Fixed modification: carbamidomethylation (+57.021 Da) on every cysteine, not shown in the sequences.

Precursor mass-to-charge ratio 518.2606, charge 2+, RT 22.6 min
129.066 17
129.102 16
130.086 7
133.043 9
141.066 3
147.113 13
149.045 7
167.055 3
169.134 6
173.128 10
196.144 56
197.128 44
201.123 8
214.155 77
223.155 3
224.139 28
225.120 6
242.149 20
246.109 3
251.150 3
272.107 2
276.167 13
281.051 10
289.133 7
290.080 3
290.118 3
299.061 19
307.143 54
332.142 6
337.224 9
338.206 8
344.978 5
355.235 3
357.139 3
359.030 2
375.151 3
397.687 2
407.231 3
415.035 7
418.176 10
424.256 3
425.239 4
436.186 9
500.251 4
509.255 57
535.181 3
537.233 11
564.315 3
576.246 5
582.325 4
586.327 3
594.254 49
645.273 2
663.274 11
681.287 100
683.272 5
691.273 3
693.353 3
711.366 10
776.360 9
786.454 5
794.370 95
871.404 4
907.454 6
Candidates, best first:
* QILSGTECK (prob. 0.99)
Modifications: only the fixed ones
Calculated monoisotopic mass: 1034.5066 Da
Backbone bonds with an ion: 8 of 8
Source protein: Complement component 6, duplicate 2 (LOC127370008, A0A8C4NZE6)
Residues whose order the peaks leave open: none
Matched peaks: y6 681.287 | y7 794.370 | a2 214.155 | parent-H2O^2 509.255 | y2 307.143 | y5 594.254 | b2-H2O 224.139 | b2 242.149 | y1-H2O 129.102 | y1 147.113 | y4 537.233 | y6-H2O 663.274 | int LS-CO 173.128 | b7-H2O 711.366 | y3-H2O 418.176 | y3 436.186 | y7-H2O 776.360 | b3-H2O 337.224 | imm(C(cam)) 133.043 | b3-NH3 338.206 | int LS 201.123 | y2-H2O 289.133 | y1-NH3 130.086 | y6-H2O^2 332.142 | y8 907.454 | b2-NH3 225.120 | y5-H2O 576.246 | b6-H2O 582.325 | b4-NH3 425.239 | b8-H2O 871.404 | y2-NH3 290.118 | int SGTE 375.151 | int SGT 246.109 | b4-H2O 424.256 | b3 355.235 | int EC 290.080 | y7^2 397.687

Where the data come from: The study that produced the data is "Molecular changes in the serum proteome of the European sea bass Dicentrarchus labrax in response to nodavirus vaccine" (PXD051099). organism=Dicentrarchus labrax. Conditions of this sample: material: blood serum. The proteins underwent trypsin digestion. Which instrument? Orbitrap Exploris 480.